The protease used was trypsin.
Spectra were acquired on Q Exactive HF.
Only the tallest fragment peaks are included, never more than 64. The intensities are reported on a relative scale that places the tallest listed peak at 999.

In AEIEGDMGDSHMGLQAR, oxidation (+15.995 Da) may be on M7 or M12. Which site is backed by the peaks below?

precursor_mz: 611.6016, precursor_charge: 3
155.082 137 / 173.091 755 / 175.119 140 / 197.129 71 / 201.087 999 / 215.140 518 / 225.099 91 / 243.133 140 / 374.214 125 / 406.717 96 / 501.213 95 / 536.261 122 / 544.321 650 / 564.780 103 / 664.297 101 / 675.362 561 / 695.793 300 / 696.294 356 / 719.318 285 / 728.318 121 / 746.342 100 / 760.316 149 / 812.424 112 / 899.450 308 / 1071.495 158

The answer is M7, corresponding to AEIEGDM(ox)GDSHMGLQAR. Checked against y6 at 675.362, y8 at 899.450 and y10 at 1071.495: M7 fits, no fit for M12.

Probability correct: 0.99
Explained peaks: [(173.09, "a2"), (175.12, "y1"), (201.09, "b2"), (215.14, "int EI-CO"), (225.10, "int SH"), (243.13, "int EI"), (374.21, "y3"), (406.72, "y7(2+)"), (536.26, "y10(2+)"), (544.32, "y5"), (675.36, "y6"), (695.79, "y13(2+)"), (696.29, "y13(2+) M+1"), (728.32, "y14-CH4SO(2+)"), (760.32, "y14(2+)"), (812.42, "y7"), (899.45, "y8"), (1071.50, "y10")]